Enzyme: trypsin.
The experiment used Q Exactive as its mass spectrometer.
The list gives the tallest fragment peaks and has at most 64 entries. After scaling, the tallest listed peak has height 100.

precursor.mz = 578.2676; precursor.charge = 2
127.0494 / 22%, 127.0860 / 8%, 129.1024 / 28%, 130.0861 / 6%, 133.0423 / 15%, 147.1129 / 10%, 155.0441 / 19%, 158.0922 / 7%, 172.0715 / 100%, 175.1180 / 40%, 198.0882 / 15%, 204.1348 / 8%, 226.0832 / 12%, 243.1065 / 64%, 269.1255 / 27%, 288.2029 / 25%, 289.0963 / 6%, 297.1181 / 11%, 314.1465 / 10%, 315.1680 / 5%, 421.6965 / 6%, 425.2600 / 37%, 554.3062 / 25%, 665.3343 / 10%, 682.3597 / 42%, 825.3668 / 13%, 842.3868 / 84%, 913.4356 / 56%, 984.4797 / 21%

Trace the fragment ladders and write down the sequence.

For the precursor at m/z 578.2676 in charge state 2+, the neutral mass is 1154.521 Da.

The y series is read from the C-terminus and starts from water plus a proton (19.018):
y1 175.1180: +156.1002 = R
y2 288.2029: +113.0849 = L/I
y3 425.2600: +137.0571 = H
y4 554.3062: +129.0462 = E
y5 682.3597: +128.0535 = Q
y6 842.3868: +160.0271 = C(+57.02)
y7 913.4356: +71.0488 = A
y8 984.4797: +71.0441 = A
Going from the last y ion to the whole peptide (MH+): 171.05 = a gap (could be G + N, in either order)

b series | from N-terminus | start H+ (1.007):
b2 172.0715: +171.0642 = a gap (could be G + N, in either order)
b3 243.1065: +71.0350 = A
b4 314.1465: +71.0400 = A

So far the sequence reads {171.0642}AAC[Carbamidomethyl]QEHLR, with masses in place of the unread parts. I and L are not distinguished.

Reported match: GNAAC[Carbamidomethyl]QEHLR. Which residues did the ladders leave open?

The gap of 171.0642 is GN, calculated 171.064.
Whole peptide: calculated 1154.525 Da, measured 1154.521.

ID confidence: 0.99
Fragment annotation: imm(C(cam)) 133.0423; b2-NH3 155.0441; y1-NH3 158.0922; b2 172.0715; y1 175.1180; b3-NH3 226.0832; b3 243.1065; y2 288.2029; C[Carbamidomethyl]Q internal 289.0963; b4-NH3 297.1181; b4 314.1465; y6++ 421.6965; y3 425.2600; y4 554.3062; y5-NH3 665.3343; y5 682.3597; y6-NH3 825.3668; y6 842.3868; y7 913.4356; y8 984.4797